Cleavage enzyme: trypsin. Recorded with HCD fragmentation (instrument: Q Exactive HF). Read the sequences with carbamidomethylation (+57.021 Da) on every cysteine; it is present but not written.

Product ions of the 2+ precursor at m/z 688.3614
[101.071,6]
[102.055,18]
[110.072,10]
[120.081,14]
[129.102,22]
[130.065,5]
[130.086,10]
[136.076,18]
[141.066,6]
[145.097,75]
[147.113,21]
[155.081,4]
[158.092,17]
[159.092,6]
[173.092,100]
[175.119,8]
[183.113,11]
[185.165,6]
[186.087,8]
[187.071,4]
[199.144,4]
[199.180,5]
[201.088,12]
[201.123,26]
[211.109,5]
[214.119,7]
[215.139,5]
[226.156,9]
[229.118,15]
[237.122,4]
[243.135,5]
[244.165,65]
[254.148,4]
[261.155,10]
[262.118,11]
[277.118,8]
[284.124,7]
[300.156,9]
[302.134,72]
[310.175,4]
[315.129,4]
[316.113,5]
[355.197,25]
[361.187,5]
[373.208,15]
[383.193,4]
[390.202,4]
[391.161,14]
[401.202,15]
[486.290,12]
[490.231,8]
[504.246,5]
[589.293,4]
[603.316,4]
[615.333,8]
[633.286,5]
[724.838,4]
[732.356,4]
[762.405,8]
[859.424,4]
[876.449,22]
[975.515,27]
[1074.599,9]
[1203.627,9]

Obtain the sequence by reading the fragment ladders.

With m/z 688.3614 and charge 2+, the precursor has a neutral mass of 1374.708 Da.

Reading the y ions from the C-terminus, with water plus a proton (19.018) as the start:
y1 147.113: +128.095 = K
y2 244.165: +97.052 = P
y3 373.208: +129.043 = E
y4 486.290: +113.082 = L/I
y5 615.333: +129.043 = E
y6 762.405: +147.072 = F
y7 876.449: +114.044 = N
y8 975.515: +99.066 = V
y10 1203.627: +228.112 = possibly D + L/I, or E + V, or M + P (order not shown)
MH+ - last y ion: 172.09 = possibly A + T (order not shown)

The b-ion series, read from the N-terminus, with a start of 1.007 (one proton):
b2 173.092: +172.085 = possibly A + T (order not shown)
b3 302.134: +129.042 = E
b4 401.202: +99.068 = V

What the steps support is [172.085]EVVNFELEPK; they leave the rest open. Each L may be isoleucine.

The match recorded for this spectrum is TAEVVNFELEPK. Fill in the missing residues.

TA accounts for the 172.085 gap (calc. 172.085).
The peptide's calculated mass is 1374.703 Da.

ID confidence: very high
Labelled peaks:
mz,ion
102.055,immonium E
120.081,immonium F
129.102,y(1)-H2O
130.086,y(1)-NH3
145.097,a(2)
147.113,y(1)
155.081,b(2)-H2O
173.092,b(2)
199.144,int. VV
201.088,int. AE
201.123,int. EV-CO
211.109,int. EV-H2O
214.119,int. VN
215.139,int. EL-CO
226.156,y(2)-H2O
229.118,int. EV
243.135,int. EL
244.165,y(2)
262.118,int. NF
277.118,int. FE
284.124,b(3)-H2O
300.156,int. AEV
302.134,b(3)
355.197,y(3)-H2O
361.187,int. VNF
373.208,y(3)
383.193,b(4)-H2O
390.202,int. FEL
391.161,int. NFE
401.202,b(4)
486.290,y(4)
490.231,int. VNFE
504.246,int. NFEL
615.333,y(5)
762.405,y(6)
859.424,y(7)-NH3
876.449,y(7)
975.515,y(8)
1203.627,y(10)